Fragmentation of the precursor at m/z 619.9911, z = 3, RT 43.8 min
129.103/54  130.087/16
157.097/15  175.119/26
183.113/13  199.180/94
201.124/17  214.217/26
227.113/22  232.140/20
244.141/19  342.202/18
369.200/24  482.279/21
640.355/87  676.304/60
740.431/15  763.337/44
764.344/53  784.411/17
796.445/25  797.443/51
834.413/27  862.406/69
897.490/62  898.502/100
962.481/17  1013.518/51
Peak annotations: 640.355 y6 | 862.406 b8 | 897.490 y9 | 676.304 b6 | 129.103 internal-GV-CO | 763.337 b7 | 834.413 a8 | 175.119 y1 | 796.445 y8 | 369.200 y3 | 227.113 b2-NH3 | 482.279 y4 | 232.140 y2 | 244.141 b2 | 201.124 internal-VT | 157.097 internal-GV | 183.113 internal-VT-H2O
Call: SRPYGDSVVTGVGTIHGR [99%]
Formula: C79H128N26O26 | Theoretical neutral mass: 1856.9493 Da | Precursor error: +1.2 ppm | Matched intensity: 57% | Observed mass: 1856.951 Da | Order not fixed by the main ion series: S1-R2, P3-D6, G11-V12, G13-T14

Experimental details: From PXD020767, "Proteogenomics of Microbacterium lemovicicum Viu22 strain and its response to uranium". The biological material was derived from Microbacterium sp. LEw-1055. Sample conditions: strain: Viu22. Digested with trypsin. Note that the instrument was Q Exactive HF.